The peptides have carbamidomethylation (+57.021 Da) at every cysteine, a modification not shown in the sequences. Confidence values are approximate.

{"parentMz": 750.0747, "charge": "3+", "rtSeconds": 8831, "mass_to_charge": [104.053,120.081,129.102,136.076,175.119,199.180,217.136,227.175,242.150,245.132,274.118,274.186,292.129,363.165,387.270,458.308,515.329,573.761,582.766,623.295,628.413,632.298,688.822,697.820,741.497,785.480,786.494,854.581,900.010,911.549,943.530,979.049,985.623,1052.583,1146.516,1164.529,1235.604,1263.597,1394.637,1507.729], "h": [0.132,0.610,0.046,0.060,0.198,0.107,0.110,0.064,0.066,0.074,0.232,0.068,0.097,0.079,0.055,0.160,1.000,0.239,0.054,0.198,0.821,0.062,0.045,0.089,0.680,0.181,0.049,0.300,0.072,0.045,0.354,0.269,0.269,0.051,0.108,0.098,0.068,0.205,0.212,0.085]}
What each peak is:
  175.12 y1
  274.19 y2
  387.27 y3
  458.31 y4
  515.33 y5
  628.41 y6
  741.50 y7
  854.58 y8
  985.62 y9
  785.48 y14(2+)
  900.01 y16(2+)
  943.53 y17(2+)
  979.05 y18(2+)
  1052.58 y19(2+)
  292.13 b3
  363.17 b4
  1164.53 b11
  582.77 b11(2+)
  1263.60 b12
  632.30 b12(2+)
  1394.64 b13
  697.82 b13(2+)
  1507.73 b14
  274.12 b3-H2O
  1146.52 b11-H2O
  573.76 b11-H2O(2+)
  623.30 b12-H2O(2+)
  688.82 b13-H2O(2+)
  1235.60 a12
  199.18 internal II-CO
  217.14 internal MI-CO
  227.18 internal II
  242.15 internal IGA
  245.13 internal MI
  104.05 imm. M
  120.08 imm. F
Best candidate: GSFASNDIRESVMIIIGALVR
ID confidence: 99%
Lower-ranked matches: nothing close
PTMs: none | Precursor mass error: -1.0 ppm | Intensity explained: 97% | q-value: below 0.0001 | Organism: Mus musculus | Stretches of unproven order: G1-S2, N6-D7, I8-S11

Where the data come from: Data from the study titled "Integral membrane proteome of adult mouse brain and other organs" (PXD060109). Sample species: Mus musculus. Recorded for this sample: genotype: wild type; material: intestine; extract: integral membrane fraction (carbonate-extracted); time: adult. Proteins were proteolysed with trypsin.